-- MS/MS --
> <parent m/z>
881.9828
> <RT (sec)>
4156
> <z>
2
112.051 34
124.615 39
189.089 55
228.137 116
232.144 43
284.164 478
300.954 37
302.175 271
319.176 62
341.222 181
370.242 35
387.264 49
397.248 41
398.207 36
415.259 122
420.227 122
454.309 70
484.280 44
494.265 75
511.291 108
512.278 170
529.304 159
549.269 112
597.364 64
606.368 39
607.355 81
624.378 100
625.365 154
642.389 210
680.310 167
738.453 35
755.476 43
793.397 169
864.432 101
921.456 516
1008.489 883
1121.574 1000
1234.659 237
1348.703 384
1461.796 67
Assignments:
y2+: 232.144
y3+: 319.176
y4+: 420.227
y5+: 549.269
y6+: 680.310
y7+: 793.397
y8+: 864.432
y9+: 921.456
y10+: 1008.489
y11+: 1121.574
y12+: 1234.659
y13+: 1348.703
y14+: 1461.796
b2+: 189.089
b3+: 302.175
b4+: 415.259
b5+: 529.304
b6+: 642.389
b7+: 755.476
b3-H2O+: 284.164
b4-H2O+: 397.248
b5-H2O+: 511.291
b5-NH3+: 512.278
b6-H2O+: 624.378
b6-NH3+: 625.365
b7-NH3+: 738.453
a4+: 387.264
internal LN: 228.137
internal LLN: 341.222
internal LLNI: 454.309
What it could be:
#1 STLLNILSGALMETSGR (confident)
Calculated monoisotopic mass: 1761.9295 Da
Cleavages seen: 14 of 16
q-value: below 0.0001
Measured neutral mass: 1761.951 Da

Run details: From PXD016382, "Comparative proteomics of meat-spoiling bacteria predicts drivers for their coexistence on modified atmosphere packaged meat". The sample: material: bacterial cells; medium: meat simulation medium; time: exponential growth phase. Digest: trypsin. Instrument: Q Exactive HF-X (fragmentation by HCD).